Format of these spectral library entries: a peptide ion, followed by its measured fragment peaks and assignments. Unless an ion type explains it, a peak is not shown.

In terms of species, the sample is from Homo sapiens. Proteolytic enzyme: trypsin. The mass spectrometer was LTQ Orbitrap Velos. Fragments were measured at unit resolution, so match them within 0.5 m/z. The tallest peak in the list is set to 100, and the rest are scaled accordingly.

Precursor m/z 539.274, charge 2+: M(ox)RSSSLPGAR
363.10 18 a3
400.16 29 y4
513.15 28 y5
529.79 100 prec-18(2+)
565.20 28 b5
678.28 24 b6
774.39 51 y8
Confidence in the match: good, 90%